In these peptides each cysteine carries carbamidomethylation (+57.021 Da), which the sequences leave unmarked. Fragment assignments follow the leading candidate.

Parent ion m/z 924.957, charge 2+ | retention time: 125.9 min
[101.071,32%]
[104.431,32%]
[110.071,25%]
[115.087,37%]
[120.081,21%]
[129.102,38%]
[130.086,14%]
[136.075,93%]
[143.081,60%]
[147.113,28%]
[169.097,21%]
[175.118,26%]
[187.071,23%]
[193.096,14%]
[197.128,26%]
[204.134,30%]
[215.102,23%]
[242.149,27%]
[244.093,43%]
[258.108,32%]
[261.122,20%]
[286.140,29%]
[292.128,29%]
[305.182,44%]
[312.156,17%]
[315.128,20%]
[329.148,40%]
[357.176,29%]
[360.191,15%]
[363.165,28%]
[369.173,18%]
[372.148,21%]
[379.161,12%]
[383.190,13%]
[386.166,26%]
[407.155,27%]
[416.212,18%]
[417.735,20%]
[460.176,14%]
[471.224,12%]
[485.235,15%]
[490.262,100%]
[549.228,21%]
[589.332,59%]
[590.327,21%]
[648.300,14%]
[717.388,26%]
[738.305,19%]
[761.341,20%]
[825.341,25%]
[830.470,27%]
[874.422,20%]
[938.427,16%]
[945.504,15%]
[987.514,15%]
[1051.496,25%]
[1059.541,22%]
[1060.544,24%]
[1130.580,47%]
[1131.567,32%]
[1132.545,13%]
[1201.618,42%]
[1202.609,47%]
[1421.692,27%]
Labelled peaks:
101.071: imm. Q
115.087: a2
129.102: y1-H2O
130.086: y1-NH3
136.075: imm. Y
143.081: b2
147.113: y1
187.071: int DA
204.134: y2
215.102: int VD
242.149: b3
244.093: int DAG
286.140: int AVD
292.128: int AGY
305.182: y3
357.176: b4
363.165: int AGYA
372.148: int AAND
407.155: int DAGY
416.212: y4-NH3
485.235: b6
490.262: y5
589.332: y6
648.300: b7
717.388: y7
830.470: y8
945.504: y9
1059.541: y10
1060.544: y10 isotope
1130.580: y11
1201.618: y12
1421.692: y14
Proposed peptide: AAVDAGYAANDLQVGQTGK
Confidence in the match: 99%
Mods: none
Formula: C78H125N23O29
Bond coverage: 16 of 18
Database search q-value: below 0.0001
Order not fixed by the main ion series: G15-Q16

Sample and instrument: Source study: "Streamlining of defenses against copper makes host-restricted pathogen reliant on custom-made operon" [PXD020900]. The sample was obtained from Bordetella bronchiseptica. Recorded for this sample: material: cells; medium: Stainer-Scholte medium. Digestion of the proteins employed trypsin. The instrument in this experiment was Q Exactive.